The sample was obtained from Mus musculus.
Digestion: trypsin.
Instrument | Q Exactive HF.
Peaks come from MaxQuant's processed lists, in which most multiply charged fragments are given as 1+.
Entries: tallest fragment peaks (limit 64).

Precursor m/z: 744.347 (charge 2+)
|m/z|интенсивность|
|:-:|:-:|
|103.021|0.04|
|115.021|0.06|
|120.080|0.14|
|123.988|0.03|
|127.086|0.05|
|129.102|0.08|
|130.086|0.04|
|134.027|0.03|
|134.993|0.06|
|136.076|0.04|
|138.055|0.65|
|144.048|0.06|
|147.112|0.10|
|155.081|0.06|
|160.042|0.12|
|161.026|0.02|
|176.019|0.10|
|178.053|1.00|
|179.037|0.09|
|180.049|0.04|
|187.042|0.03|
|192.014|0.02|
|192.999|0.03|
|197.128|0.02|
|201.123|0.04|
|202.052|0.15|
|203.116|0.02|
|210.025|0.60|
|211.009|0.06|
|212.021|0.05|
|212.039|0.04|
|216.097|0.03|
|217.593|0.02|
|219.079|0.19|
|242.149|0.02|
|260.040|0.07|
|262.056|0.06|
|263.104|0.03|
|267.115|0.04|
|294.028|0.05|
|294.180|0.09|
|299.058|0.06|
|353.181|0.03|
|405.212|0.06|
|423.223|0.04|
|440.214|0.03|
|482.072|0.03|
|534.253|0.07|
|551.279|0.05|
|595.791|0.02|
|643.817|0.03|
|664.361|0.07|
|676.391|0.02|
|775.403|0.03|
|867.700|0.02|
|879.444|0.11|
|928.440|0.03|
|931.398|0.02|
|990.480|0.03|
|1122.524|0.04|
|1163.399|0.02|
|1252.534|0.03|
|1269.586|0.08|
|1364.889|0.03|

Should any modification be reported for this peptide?
Yes, modified as follows: oxidation on M2.

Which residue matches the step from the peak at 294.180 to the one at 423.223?
The distance between the peaks is 129.043, which fits the residue mass of glutamate (E), 129.043.

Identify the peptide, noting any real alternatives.
AM[Oxidation]FDQSQIQEFK (0.99)

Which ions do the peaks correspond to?
120.080 = F immonium | 129.102 = y1-H2O | 130.086 = y1-NH3 | 147.112 = y1 | 155.081 = b2-CH4SO | 219.079 = b2 | 294.180 = y2 | 405.212 = y3-H2O | 423.223 = y3 | 534.253 = y4-NH3 | 551.279 = y4 | 664.361 = y5 | 775.403 = y6-NH3 | 879.444 = y7 | 990.480 = y8-NH3 | 1122.524 = y9 | 1269.586 = y10

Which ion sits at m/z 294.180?
The signal at m/z 294.180 is annotated y2: the last 2 residues (FK), charge 1+.